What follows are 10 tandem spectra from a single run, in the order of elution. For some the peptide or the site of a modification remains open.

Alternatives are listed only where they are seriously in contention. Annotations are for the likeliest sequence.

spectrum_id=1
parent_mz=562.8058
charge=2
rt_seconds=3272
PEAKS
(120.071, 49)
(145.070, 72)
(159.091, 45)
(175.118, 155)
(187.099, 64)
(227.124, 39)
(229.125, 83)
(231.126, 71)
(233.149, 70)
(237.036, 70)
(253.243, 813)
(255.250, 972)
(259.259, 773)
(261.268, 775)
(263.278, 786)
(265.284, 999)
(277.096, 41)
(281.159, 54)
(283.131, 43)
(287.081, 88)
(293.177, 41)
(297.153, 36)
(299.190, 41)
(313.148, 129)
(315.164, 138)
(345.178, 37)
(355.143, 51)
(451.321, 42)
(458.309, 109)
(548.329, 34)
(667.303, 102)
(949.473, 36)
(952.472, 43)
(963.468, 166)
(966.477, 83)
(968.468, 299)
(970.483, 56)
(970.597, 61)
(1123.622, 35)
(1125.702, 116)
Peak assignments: none made
Ranking: none found

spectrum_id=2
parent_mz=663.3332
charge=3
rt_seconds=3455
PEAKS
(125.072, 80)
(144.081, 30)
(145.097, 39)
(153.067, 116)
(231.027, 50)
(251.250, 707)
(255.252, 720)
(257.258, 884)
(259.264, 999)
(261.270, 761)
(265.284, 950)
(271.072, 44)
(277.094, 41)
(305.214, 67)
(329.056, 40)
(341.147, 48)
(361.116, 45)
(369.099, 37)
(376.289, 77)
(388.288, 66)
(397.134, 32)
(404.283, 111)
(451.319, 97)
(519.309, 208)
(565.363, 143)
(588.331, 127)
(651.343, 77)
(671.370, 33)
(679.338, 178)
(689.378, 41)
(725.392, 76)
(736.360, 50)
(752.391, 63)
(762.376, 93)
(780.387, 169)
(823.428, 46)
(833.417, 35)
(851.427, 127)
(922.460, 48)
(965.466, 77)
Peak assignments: 305.214 = tag ion, 376.289 = a1, 404.283 = b1, 451.319 = y1, 519.309 = b2, 565.363 = y2, 651.343 = a3, 679.338 = b3, 725.392 = y3, 752.391 = a4, 762.376 = b4-H2O, 780.387 = b4, 823.428 = a5, 833.417 = b5-H2O, 851.427 = b5, 965.466 = b6
Ranking: {"[+304.2071]-VDC[+57.0215]TANTNT[-18.0106]C[+57.0215]NK[+304.2071]": "70%", "[+304.2071]-VDC[+57.0215]TANT[-18.0106]NTC[+57.0215]NK[+304.2071]": "20%"}
Positional isomers that this scan does not fully resolve.

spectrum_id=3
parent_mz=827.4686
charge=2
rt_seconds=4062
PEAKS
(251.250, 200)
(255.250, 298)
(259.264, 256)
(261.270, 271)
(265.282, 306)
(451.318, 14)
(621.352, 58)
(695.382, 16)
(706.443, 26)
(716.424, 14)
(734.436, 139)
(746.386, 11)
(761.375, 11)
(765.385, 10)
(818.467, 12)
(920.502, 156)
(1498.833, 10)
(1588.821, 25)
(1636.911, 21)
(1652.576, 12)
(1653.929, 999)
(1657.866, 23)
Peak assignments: 451.318 = y1, 621.352 = b3, 695.382 = y3, 706.443 = a4, 716.424 = b4-H2O, 734.436 = b4, 818.467 = parent-H2O^2+, 920.502 = y5, 1653.929 = parent
Ranking: {"[+304.2071]-TNTIPQEDK[+304.2071]": "80%", "something unlisted": "20%"}

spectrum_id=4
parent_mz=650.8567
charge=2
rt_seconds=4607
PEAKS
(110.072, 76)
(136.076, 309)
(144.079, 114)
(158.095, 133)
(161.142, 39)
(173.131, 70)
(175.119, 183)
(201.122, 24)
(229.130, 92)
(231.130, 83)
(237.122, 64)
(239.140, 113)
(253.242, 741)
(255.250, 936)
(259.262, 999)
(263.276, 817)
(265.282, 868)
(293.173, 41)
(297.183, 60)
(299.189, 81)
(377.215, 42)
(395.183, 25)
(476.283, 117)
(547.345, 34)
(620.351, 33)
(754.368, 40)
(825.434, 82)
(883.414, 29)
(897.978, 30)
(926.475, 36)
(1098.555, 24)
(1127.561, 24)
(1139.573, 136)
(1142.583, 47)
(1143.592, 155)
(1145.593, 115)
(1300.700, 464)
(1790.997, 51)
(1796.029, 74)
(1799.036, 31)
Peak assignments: 136.076 = immonium Y, 158.095 = y1-NH3, 175.119 = y1, 476.283 = y4, 547.345 = b2, 754.368 = y6, 825.434 = b4, 883.414 = y7, 926.475 = b5, 1300.700 = parent
Ranking: {"[+304.2071]-LEYDTVTR": "80%", "something unlisted": "20%"}

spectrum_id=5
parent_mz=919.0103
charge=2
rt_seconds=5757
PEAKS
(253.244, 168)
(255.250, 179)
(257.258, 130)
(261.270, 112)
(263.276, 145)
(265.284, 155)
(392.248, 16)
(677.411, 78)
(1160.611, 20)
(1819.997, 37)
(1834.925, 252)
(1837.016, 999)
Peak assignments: 392.248 = b1, 677.411 = y3, 1160.611 = b8, 1837.016 = parent
Ranking: {"[+304.2071]-SPDSLENIPEK[+304.2071]": "60%", "something unlisted": "40%"}

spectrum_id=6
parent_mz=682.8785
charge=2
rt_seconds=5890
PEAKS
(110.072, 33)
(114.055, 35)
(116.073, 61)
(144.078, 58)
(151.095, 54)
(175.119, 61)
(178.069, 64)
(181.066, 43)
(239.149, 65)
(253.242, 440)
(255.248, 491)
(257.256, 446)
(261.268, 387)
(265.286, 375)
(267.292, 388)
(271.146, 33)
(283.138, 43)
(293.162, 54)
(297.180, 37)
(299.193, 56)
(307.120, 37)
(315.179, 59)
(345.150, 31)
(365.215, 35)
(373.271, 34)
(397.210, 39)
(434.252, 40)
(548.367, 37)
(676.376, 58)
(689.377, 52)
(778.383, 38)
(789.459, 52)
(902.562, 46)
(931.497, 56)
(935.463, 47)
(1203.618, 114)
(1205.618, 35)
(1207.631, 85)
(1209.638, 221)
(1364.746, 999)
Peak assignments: 175.119 = y1, 434.252 = b1, 676.376 = b3, 689.377 = y5, 789.459 = b4, 902.562 = b5, 931.497 = y7, 1364.746 = parent
Ranking: {"[+304.2071]-EIELLC[+57.0215]QR": "40%", "[+304.2071]-ELEEARASR": "15%", "something unlisted": "45%"}
More than one sequence is compatible with the scan.

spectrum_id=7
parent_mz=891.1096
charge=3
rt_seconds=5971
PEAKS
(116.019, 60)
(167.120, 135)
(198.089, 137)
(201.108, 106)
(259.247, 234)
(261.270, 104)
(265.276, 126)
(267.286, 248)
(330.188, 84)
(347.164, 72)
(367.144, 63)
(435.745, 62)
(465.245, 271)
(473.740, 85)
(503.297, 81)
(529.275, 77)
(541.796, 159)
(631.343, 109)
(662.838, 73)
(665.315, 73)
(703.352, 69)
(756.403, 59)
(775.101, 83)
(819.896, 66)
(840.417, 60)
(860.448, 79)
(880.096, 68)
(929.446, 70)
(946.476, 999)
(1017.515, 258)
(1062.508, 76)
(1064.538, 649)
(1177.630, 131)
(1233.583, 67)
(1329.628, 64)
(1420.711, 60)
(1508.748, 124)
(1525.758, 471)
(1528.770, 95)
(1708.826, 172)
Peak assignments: 465.245 = b1, 473.740 = y8^2+, 503.297 = y4, 631.343 = y5, 665.315 = y12-H2O^2+, 756.403 = b4, 929.446 = y8-NH3, 946.476 = y8, 1017.515 = y9, 1064.538 = b7-H2O, 1177.630 = b8-H2O, 1233.583 = y11, 1329.628 = y12-H2O, 1420.711 = b10-H2O, 1508.748 = b11-NH3, 1525.758 = b11, 1708.826 = b13-NH3
Ranking: {"[+304.2071]-C[+57.0215]PPPPQTLENSEAPMSQLQSR": "90%"}
Elemental formula: C106[13C]7H184N30[15N]2O38S2
Share of listed intensity explained: 62%
Bond coverage: 8 of 20

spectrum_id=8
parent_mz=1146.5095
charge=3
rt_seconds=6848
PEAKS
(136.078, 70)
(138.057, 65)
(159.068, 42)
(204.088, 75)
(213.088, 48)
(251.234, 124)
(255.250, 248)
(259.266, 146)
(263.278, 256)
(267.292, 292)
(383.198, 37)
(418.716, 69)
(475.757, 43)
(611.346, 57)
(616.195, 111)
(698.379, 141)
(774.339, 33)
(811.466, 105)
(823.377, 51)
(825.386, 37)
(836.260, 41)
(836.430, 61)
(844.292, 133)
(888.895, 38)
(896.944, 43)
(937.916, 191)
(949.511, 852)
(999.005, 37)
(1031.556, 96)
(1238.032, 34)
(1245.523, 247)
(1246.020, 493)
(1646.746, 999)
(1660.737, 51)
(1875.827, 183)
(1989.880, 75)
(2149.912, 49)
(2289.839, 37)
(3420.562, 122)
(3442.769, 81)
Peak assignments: 136.078 = immonium Y, 213.088 = int. PD, 611.346 = y2, 698.379 = y3, 811.466 = y4, 836.430 = b5, 888.895 = y12-NH3^2+, 949.511 = b6, 1031.556 = y6, 1646.746 = y11
Ranking: {"[+304.2071]-SC[+57.0215]VNAIPDQ[-17.0265]C[+57.0215]DPM[+15.9949]PC[+57.0215]NEDGYLSC[+57.0215]K[+304.2071]": "35%", "something unlisted": "65%"}

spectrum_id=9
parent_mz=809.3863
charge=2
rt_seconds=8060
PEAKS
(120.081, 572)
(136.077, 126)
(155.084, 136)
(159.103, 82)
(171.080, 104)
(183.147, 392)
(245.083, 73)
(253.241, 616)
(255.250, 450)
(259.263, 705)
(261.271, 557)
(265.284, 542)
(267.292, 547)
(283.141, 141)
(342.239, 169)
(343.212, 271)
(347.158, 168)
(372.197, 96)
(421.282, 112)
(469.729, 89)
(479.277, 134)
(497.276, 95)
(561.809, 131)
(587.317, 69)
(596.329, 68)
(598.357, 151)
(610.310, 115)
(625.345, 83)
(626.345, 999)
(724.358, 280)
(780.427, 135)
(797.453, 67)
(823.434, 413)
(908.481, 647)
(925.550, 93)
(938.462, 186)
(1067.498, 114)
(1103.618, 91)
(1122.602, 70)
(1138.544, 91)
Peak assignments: 120.081 = immonium F, 479.277 = b2, 610.310 = b3, 724.358 = b4, 823.434 = b5, 938.462 = b6, 1067.498 = b7, 1138.544 = b8
Ranking: {"[+304.2071]-SSMNVDEAFNSL": "99%"}
Elemental formula: C62[13C]7H109N15[15N]2O25S
Share of listed intensity explained: 19%
Bond coverage: 7 of 11

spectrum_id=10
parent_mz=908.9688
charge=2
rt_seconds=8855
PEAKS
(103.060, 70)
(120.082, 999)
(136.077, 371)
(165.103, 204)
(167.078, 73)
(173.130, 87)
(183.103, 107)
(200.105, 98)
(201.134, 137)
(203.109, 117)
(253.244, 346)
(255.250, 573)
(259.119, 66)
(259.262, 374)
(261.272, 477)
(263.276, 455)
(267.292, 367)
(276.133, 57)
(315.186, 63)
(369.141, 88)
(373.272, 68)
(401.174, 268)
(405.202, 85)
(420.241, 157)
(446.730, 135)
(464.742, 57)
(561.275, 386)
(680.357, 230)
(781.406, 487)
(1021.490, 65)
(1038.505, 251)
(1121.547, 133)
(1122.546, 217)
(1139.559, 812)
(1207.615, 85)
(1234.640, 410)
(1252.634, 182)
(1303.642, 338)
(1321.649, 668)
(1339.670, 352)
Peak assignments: 120.082 = immonium F, 136.077 = immonium Y, 200.105 = y2-H2O, 276.133 = int. FQ, 420.241 = b1, 680.357 = b3, 781.406 = b4, 1038.505 = b6, 1121.547 = b7-H2O, 1139.559 = b7, 1252.634 = b8, 1321.649 = b9-H2O, 1339.670 = b9
Ranking: {"[+304.2071]-DPYTEQTISLFQA": "99%"}
Elemental formula: C76[13C]7H126N16[15N]2O27
Share of listed intensity explained: 46%
Bond coverage: 7 of 12

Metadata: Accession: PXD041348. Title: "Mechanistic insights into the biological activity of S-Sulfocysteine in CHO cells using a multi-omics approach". Sample from Cricetulus griseus. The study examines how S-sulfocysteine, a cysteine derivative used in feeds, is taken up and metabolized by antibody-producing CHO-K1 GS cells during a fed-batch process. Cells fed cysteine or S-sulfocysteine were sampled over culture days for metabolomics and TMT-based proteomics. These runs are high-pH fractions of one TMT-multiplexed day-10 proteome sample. Sample conditions: run type: fraction series; strain: CHO-K1 GS; material: cells; extract: tryptic peptides, high pH reversed-phase fraction; fraction: fraction 2. Proteolytic enzyme: trypsin. Instrument used: timsTOF Pro.